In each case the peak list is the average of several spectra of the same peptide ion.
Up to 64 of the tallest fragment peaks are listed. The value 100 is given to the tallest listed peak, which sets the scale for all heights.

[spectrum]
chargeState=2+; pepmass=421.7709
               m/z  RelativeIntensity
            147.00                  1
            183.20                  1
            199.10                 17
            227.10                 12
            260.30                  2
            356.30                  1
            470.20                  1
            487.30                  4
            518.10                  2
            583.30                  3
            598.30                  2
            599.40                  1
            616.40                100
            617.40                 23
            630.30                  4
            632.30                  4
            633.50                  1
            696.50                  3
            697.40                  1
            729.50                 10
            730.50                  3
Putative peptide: IIEQVLK (0.99)
Modified residues: none
Monoisotopic mass: 841.5273 Da
Backbone bonds with an ion: 5 of 6
Assignments:
mz,ion
199.10,a2
227.10,b2
260.30,y2
487.30,y4
583.30,b5
598.30,y5-H2O
616.40,y5
617.40,y5 M+1
696.50,b6
697.40,b6 M+1
729.50,y6
730.50,y6 M+1

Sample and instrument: The biological source of the sample is Escherichia coli. Peptide fragmentation: CID. Fragment tolerance: 0.5 m/z.